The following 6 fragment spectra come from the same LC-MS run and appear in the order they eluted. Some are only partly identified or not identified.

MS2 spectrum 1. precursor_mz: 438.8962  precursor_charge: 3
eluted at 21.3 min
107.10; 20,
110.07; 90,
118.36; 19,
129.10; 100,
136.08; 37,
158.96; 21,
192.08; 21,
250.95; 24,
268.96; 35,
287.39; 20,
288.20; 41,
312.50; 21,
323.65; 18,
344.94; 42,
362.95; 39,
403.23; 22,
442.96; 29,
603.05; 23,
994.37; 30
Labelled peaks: no assignments
Suggested sequence: no confident match

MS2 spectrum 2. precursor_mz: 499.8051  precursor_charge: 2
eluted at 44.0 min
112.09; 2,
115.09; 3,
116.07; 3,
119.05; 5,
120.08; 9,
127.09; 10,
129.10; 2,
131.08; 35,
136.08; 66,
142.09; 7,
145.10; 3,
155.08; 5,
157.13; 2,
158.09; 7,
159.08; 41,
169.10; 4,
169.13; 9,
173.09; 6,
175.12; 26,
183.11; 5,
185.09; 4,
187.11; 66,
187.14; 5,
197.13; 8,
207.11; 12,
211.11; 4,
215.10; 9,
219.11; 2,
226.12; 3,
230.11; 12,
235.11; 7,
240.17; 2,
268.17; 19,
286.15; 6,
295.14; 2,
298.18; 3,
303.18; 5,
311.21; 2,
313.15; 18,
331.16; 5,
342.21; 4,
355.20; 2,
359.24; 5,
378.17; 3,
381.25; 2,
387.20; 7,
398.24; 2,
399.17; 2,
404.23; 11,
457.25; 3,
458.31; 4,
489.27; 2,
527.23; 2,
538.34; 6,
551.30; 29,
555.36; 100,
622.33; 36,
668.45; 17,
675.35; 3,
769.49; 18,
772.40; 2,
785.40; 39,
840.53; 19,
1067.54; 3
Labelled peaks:
ion	m/z
y1	175.12
y3	359.24
y4	458.31
y5	555.36
y6	668.45
y7	769.49
y8	840.53
b2	159.08
b3	230.11
b4	331.16
y1-NH3	158.09
y3-NH3	342.21
y5-NH3	538.34
b4-H2O	313.15
a2	131.08
internal AT-CO	145.10
internal AT-H2O	155.08
internal PV-CO	169.13
internal AT	173.09
internal PV	197.13
internal PVA	268.17
internal LPVA	381.25
R-NH3 immonium	112.09
Suggested sequence: SAATLPVALR (confidence 99%)
Calculated mass: 997.5920 Da
Mass error: +3.6 ppm
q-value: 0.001

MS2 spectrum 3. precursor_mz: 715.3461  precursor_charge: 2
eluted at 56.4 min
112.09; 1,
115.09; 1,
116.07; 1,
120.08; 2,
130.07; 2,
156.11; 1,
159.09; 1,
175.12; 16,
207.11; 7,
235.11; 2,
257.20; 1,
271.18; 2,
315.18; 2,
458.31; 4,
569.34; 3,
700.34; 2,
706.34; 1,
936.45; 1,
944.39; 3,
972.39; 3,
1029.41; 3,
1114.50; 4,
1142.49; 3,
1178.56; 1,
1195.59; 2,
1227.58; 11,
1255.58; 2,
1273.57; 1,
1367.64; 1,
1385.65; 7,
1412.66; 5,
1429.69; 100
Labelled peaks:
ion	m/z
y1	175.12
y4	458.31
y10	1195.59
b2	235.11
b8	972.39
b9	1029.41
b10	1142.49
b11	1255.58
y2-NH3	271.18
y8-NH3	936.45
y10-NH3	1178.56
a2	207.11
a8	944.39
a10	1114.50
a11	1227.58
prec-H2O²⁺	706.34
prec	1429.69
R-NH3 immonium	112.09
F immonium	120.08
W immonium	159.09
Suggested sequence: SFNQGTWEGIIR with a sodium ion in place of a proton (+21.982 Da); the site is not settled (confidence 40%)

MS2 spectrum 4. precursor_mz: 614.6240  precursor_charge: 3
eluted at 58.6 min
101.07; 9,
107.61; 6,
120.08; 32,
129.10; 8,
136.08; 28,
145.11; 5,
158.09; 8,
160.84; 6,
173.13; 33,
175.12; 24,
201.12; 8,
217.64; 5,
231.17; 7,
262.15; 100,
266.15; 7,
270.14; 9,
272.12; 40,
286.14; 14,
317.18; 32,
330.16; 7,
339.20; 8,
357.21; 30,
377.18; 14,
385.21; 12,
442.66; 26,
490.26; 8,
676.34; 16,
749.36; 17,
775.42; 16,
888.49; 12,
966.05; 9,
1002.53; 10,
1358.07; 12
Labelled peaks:
ion	m/z
y1	175.12
y2	262.15
y3	377.18
y4	490.26
y5	676.34
y6	775.42
y7	888.49
y1-NH3	158.09
y5-NH3²⁺	330.16
Q immonium	101.07
Y immonium	136.08
Suggested sequence: YGC(cam)GADTTQLVWIN(deam)SR (confidence 90%)
Calculated mass: 1840.8414 Da
Mass error: +4.8 ppm
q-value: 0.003

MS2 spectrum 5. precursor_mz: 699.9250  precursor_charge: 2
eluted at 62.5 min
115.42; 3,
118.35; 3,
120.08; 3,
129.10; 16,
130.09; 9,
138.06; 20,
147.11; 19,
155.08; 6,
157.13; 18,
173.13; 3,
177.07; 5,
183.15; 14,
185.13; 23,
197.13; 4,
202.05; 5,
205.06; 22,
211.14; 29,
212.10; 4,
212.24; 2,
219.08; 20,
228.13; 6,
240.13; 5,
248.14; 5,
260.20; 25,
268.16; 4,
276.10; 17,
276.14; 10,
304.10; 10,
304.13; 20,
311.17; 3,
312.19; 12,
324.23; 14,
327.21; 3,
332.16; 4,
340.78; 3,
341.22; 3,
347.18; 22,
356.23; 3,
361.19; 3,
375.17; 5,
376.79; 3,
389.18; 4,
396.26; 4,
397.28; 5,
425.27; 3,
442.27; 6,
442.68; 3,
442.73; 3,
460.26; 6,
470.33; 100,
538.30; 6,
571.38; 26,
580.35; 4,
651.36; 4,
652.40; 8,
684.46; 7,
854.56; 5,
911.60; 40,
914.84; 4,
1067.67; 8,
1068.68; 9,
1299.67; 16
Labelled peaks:
ion	m/z
y1	147.11
y2	260.20
y4	470.33
y5	571.38
y6	684.46
y8	854.56
y9	911.60
y11	1067.67
b2	185.13
b3	332.16
b4	389.18
y1-H2O	129.10
y1-NH3	130.09
b3-CH4SO	268.16
b7-CH4SO	538.30
a2	157.13
a4	361.19
internal M(ox)G-CO	177.07
internal PL-CO	183.15
internal M(ox)G	205.06
internal PL	211.14
internal AM(ox)	219.08
internal GGL	228.13
internal AM(ox)G	276.10
internal M(ox)GV	304.13
internal ITP	312.19
internal PLI	324.23
internal GGLI	341.22
internal AM(ox)GV	375.17
Suggested sequence: IAM(ox)GVGGLITPLIK (confidence 99%)
Calculated mass: 1397.8316 Da
Mass error: +2.7 ppm
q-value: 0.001

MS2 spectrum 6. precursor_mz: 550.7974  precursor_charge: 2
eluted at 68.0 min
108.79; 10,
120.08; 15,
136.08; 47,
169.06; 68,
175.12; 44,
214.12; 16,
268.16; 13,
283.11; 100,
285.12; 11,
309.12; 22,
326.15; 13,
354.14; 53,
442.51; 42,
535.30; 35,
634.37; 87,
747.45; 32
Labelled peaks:
ion	m/z
y1	175.12
y4	535.30
y5	634.37
y6	747.45
b2	169.06
b3	283.11
b4	354.14
a4	326.15
internal VN	214.12
F immonium	120.08
Suggested sequence: AN(-nh3)NALVNVFR (confidence 70%)

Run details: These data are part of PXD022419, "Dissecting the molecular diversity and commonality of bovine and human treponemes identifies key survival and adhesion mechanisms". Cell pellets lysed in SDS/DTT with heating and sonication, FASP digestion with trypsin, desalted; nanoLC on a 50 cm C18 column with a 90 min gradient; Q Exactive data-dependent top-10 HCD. Conditions of this sample: material: cell pellet. Protease used: trypsin. The mass spectrometer was Q Exactive.